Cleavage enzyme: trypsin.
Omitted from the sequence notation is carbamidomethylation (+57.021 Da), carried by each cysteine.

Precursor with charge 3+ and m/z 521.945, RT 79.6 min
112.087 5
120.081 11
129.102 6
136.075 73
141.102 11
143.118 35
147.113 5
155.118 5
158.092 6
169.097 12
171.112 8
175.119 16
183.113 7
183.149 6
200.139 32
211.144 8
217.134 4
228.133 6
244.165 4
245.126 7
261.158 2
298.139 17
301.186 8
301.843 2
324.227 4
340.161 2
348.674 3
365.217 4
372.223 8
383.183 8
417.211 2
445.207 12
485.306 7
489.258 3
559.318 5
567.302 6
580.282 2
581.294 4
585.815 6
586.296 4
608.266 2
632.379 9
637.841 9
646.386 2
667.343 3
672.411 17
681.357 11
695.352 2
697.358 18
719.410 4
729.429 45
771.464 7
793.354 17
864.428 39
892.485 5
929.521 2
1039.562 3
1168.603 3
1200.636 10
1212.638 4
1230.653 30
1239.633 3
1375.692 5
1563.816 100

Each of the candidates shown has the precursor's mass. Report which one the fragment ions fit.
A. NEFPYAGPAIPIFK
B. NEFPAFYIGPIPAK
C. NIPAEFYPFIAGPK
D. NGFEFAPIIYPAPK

NIPAEFYPFIAGPK, choice C.

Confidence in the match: 99%
Peak assignments:
imm. F	120.081
y1-H2O+	129.102
imm. Y	136.075
y1+	147.113
a2+	200.139
b2+	228.133
y2+	244.165
PAE internal	298.139
y3+	301.186
y7++	365.217
y4+	372.223
PAEF internal	445.207
y5+	485.306
PAEFY internal	608.266
y6+	632.379
y7+	729.429
y8+	892.485
y9+	1039.562
y10+	1168.603
y11+	1239.633
parent+	1563.816